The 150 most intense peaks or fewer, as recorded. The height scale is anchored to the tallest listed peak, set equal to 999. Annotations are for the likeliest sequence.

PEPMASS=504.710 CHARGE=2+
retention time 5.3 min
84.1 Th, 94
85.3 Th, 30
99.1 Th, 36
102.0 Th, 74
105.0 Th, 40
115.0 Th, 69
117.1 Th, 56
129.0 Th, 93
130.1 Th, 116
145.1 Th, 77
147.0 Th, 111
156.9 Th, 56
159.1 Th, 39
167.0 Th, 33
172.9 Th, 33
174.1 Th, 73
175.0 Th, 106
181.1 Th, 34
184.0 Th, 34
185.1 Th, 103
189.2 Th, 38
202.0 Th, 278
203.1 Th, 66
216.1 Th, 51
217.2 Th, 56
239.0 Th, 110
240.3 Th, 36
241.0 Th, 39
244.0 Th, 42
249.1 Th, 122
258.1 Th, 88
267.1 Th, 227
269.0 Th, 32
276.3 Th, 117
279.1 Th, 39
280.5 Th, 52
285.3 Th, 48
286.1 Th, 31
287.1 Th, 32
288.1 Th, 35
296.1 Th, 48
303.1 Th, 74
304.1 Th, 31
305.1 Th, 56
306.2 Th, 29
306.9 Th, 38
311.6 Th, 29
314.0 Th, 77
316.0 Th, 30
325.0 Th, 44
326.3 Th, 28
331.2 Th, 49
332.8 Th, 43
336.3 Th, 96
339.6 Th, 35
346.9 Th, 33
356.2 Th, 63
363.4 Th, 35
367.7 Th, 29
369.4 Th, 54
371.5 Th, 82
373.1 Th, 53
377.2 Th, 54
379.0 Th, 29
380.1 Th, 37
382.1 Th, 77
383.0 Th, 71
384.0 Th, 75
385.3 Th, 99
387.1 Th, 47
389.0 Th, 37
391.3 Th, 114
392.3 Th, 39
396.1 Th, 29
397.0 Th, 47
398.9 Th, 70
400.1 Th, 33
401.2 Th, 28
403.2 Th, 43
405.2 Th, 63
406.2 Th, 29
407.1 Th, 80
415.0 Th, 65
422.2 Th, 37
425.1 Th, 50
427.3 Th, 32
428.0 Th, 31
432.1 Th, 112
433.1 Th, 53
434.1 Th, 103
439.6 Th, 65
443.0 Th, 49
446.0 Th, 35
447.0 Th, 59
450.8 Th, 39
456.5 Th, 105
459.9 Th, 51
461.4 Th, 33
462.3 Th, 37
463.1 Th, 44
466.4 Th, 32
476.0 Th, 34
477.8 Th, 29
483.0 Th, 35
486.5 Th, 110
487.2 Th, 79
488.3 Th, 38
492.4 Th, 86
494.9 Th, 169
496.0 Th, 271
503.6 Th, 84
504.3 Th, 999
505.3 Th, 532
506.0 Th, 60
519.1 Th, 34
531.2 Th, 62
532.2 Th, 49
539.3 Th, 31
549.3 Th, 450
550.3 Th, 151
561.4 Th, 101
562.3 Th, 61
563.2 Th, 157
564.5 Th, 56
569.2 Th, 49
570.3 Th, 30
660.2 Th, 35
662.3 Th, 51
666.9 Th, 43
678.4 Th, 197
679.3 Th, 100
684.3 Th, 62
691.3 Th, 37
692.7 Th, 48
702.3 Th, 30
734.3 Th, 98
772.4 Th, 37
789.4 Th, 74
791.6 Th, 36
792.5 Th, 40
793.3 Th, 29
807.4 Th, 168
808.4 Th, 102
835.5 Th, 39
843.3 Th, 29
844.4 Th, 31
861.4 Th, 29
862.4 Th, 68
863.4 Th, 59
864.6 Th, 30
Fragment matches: 147.0 y1; 276.3 y2; 405.2 y3; 549.3 y5; 678.4 y6; 807.4 y7; 202.0 b2; 331.2 b3; 862.4 b8; 184.0 b2-H2O; 185.1 b2-NH3; 844.4 b8-H2O; 174.1 a2; 303.1 a3; 496.0 prec-H2O++; 550.3 y5 iso1; 679.3 y6 iso1; 808.4 y7 iso1
Top candidate: SNEEGSEEK (almost certain, 99%)
Formula: C38H61N11O21 | Calculated monoisotopic mass: 1007.4043 Da | Share of listed intensity explained: 22% | Cleavages seen: 6 of 8 | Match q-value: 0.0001 | Protein's organism: Homo sapiens | Measured neutral mass: 1007.405 Da | Order not fixed by the main ion series: S1-N2, G5-S6

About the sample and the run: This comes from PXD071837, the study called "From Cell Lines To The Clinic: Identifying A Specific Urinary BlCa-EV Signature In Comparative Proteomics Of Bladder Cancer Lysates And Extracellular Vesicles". The sample comes from Homo sapiens. Proteolytic enzyme: trypsin. Spectra from Orbitrap Eclipse, fragmentation method HCD. Expect fragment mass errors of up to 0.5 m/z.